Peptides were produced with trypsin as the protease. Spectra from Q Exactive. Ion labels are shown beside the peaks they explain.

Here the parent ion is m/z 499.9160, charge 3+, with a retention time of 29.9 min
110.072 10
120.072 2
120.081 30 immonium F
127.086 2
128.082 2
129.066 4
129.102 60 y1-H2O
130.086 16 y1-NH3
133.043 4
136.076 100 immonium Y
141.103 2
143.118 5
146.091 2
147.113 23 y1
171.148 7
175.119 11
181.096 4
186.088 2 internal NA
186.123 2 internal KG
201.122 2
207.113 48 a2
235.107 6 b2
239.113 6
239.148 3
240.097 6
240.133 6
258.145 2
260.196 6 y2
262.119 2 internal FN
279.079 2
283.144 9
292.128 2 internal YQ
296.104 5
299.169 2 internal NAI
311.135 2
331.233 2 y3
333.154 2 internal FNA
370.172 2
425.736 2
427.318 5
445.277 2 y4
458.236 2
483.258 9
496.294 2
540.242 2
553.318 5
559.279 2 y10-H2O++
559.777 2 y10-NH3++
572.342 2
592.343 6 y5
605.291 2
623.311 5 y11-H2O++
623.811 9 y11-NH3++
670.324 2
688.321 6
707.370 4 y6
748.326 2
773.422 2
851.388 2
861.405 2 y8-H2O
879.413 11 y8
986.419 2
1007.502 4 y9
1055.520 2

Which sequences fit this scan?
AYQQKGDDFNAIK
How sure: high, 99%

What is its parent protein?
STI1/HOP DP domain-containing protein (DPMN_087679, A0A9D4QVU0), residues 323 to 335.

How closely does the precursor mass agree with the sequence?
By calculation the m/z is 499.9159, which means an error of +0.1 ppm.

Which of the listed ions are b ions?
b2.

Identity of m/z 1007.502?
The annotation at m/z 1007.502 is y9, which stands for the last 9 residues (KGDDFNAIK), charge 1+.